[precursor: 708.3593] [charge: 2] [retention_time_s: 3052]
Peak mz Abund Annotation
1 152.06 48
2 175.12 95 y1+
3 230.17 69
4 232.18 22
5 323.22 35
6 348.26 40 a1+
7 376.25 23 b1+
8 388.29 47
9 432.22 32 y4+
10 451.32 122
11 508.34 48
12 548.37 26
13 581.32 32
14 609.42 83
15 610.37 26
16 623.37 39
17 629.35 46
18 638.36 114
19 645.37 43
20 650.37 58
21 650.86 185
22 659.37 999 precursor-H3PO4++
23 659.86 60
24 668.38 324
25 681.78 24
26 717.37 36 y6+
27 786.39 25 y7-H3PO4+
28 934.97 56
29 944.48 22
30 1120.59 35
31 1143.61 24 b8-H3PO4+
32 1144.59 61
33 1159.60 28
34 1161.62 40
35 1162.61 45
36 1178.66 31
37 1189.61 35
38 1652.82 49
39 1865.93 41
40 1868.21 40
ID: [+304.2071]-ARS[+79.9663]WVGAER, 70%; alternatively [+304.2071]-ARS[+79.9663]VWEQR, 30%
Precursor neutral mass: 1414.704 Da

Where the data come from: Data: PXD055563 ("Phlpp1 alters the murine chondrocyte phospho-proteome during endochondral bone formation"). Source species: Mus musculus. Sample details: material: chondrocytes; extract: phosphopeptide enriched (Fe-NTA); fraction: 05. The proteins had been digested by trypsin. Spectra were acquired on Orbitrap Fusion Lumos.